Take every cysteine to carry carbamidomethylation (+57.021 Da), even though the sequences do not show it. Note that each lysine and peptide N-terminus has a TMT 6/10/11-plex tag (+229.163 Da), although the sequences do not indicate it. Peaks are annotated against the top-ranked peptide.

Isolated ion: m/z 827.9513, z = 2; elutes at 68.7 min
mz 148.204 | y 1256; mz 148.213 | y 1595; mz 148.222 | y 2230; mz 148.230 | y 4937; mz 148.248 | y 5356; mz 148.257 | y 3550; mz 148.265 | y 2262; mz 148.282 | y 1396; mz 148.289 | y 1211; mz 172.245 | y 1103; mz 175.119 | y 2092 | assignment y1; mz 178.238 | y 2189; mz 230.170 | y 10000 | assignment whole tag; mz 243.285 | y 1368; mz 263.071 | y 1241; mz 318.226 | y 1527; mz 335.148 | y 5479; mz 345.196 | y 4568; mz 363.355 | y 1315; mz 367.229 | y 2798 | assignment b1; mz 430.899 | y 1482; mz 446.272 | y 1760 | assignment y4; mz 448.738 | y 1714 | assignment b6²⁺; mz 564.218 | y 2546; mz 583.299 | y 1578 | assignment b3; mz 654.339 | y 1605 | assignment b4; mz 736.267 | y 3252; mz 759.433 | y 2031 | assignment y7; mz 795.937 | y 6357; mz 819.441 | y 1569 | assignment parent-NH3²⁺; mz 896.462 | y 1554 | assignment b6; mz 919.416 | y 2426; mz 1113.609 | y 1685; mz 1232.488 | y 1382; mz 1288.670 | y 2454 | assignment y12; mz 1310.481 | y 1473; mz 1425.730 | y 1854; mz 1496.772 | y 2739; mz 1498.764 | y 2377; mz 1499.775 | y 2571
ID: HSEALEALETGIR
P(correct): 0.99
Mods: only the fixed ones
Calculated monoisotopic mass: 1653.8889 Da
Precursor mass error: -0.5 ppm
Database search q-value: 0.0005
From protein: FERM, ARHGEF and pleckstrin domain-containing protein 1 (FARP1, A0ABI7YJ78)
Position in protein: 642-654
Observed mass: 1653.888 Da
Order not shown by the fragments: S2-E3, L5-E6, A7-E9, T10-I12
Likely also present: DWLCDGDNDCR/2 at m/z 827.84, with y2 335.148, y4 564.218, y6 736.267, b5 919.416, y10 1310.481

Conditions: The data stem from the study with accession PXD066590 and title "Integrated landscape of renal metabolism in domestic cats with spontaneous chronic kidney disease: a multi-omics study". organism=Felis catus. Experimental condition: material: kidney cortex. The proteins underwent trypsin digestion. Acquisition instrument: Orbitrap Fusion Lumos.